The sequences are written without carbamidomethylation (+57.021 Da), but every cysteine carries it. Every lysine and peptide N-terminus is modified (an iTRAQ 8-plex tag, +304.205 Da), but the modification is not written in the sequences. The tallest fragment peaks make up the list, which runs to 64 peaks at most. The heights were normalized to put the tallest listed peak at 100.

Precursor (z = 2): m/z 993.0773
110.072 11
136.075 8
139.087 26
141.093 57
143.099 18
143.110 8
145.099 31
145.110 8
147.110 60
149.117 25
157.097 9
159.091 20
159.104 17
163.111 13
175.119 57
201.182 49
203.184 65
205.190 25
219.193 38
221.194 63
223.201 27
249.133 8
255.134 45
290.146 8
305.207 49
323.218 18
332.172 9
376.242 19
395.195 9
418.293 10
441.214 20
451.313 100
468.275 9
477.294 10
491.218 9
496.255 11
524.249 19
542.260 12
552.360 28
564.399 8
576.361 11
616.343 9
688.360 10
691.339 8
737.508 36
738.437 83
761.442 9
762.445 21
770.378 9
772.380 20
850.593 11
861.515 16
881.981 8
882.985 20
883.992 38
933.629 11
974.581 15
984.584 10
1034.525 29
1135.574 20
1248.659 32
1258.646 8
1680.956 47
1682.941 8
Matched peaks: 175.119 = y1 +R | 290.146 = y2 +D | 491.218 = y5 +SGG | 691.339 = y7 +TV | 1034.525 = y10 +PVF | 1135.574 = y11 +T | 1248.659 = y12 +L | 737.508 = b1 +K | 850.593 = b2 +L | 933.629 = b3-H2O | 984.584 = prec-NH3^2
Assignment: KLTPVFTVSGGDR [99%]
Modified residues: only the fixed ones; Elemental formula: C75[13C]14H149N23[15N]2O25; Error: -8.4 ppm; Explained intensity: 15%; Bonds covered: 7 of 12; Source protein: Fibronectin type-III domain-containing protein (C7M84_005575, A0A3R7SUM1); Species: Penaeus vannamei; Peptide ends: one end was not made by the enzyme; Order not shown by the fragments: P4-F6, T7-V8, S9-G11

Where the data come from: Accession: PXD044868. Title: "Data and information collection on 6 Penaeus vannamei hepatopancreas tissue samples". Sample from Penaeus vannamei. Digestion: trypsin. MS/MS acquired on Q Exactive HF.